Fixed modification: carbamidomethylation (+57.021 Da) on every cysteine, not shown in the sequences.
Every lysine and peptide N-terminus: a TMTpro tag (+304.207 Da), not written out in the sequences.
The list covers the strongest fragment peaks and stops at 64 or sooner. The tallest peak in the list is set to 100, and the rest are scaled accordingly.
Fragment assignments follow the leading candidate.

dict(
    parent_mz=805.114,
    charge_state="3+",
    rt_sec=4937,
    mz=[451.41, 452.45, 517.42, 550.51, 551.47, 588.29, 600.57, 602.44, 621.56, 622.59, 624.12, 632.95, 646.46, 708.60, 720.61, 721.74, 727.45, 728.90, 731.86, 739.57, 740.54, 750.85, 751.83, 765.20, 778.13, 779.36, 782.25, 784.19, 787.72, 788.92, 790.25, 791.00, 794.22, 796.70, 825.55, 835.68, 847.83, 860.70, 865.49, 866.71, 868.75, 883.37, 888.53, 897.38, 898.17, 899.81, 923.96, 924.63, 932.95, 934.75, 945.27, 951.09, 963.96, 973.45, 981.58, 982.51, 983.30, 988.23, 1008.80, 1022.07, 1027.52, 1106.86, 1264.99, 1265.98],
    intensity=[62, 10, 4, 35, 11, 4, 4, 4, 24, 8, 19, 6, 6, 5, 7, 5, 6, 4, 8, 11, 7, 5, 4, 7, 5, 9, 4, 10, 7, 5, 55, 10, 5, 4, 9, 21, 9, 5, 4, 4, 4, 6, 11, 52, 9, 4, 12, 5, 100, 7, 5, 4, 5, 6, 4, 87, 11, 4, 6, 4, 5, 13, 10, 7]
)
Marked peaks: 451.41 = y1 | 550.51 = y2 | 621.56 = y3 | 720.61 = y4 | 835.68 = y5 | 934.75 = y6 | 517.42 = b2 | 860.70 = b5 | 632.95 = b9^2 | 790.25 = b12^2 | 847.83 = b13^2 | 897.38 = b14^2 | 932.95 = b15^2 | 624.12 = b9-H2O^2 | 452.45 = y1 iso1 | 551.47 = y2 iso1 | 622.59 = y3 iso1
Likeliest peptide: LVNTQDMSASQVDVAVK [0.99]
Mods: only the fixed ones
Molecular formula: C91[13C]14H179N23[15N]4O34S
Monoisotopic mass: 2412.3180 Da
Backbone bonds with an ion: 9 of 16
Protein: Mismatch repair endonuclease PMS2 (PMS2, P54278)
Location: 594-610
Measured neutral mass: 2412.320 Da
Residues whose order the peaks leave open: L1-V2, N3-Q5, D6-A9, S10-Q11

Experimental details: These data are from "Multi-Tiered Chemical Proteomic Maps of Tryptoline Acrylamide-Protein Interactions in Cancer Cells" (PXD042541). The analysed material came from Homo sapiens. Human cancer cells treated with alkynylated stereoprobes; labelled proteins enriched and analysed by multiplexed chemoproteomic LC-MS/MS on Orbitrap Fusion/Eclipse. Sample conditions: strain: Ramos; material: cells. Protease: trypsin. Fragmentation | CID. Fragments were measured at unit resolution, so match them within 0.5 m/z.